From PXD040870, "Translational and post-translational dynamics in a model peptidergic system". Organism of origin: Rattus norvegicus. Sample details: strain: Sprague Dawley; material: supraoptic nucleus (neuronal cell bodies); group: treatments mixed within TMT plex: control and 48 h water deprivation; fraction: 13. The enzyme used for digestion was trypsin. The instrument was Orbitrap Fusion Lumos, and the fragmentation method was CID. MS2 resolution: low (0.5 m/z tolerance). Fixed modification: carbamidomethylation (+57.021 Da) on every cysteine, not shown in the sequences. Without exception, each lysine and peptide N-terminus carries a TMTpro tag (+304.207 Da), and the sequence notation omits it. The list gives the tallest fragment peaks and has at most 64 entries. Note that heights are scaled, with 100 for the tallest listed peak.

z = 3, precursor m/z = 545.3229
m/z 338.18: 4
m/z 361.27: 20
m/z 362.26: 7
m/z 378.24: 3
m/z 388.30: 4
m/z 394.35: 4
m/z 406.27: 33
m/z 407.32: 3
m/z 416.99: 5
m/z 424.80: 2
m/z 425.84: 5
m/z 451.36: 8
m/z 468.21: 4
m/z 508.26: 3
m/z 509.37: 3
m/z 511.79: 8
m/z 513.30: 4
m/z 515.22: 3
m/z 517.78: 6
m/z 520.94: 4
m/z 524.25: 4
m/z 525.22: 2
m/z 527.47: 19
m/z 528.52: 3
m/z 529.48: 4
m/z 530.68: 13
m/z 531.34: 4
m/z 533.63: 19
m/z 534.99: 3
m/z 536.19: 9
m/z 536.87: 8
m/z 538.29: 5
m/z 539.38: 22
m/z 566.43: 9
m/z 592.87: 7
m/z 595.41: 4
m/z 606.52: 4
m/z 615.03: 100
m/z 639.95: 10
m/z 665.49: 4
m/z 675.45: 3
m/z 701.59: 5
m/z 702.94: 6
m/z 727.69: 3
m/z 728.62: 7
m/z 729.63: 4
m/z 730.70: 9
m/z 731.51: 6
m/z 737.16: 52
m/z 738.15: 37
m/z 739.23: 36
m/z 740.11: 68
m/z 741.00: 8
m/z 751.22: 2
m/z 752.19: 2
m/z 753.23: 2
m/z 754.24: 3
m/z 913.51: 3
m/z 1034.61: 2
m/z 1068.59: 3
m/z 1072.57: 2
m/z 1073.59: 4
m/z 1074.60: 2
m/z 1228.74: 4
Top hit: TPPPSQ(deam)GKGR
Match confidence: 98%
Modifications: deamidation on Q6 | Monoisotopic mass: 1632.9445 Da | Error: +1.5 ppm | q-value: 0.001 | Protein match: Myelin basic protein (Mbp, P02688) | Residues: 122-131 | Observed mass: 1632.947 Da
Annotation: 615.03 = y9 2+, 406.27 = b1, 539.38 = prec-H2O 3+, 361.27 = y4 2+, 566.43 = y8 2+, 730.70 = b9 2+, 517.78 = y7 2+, 425.84 = y5 2+, 1228.74 = y9, 407.32 = b1 M+1, 913.51 = b6, 1034.61 = y7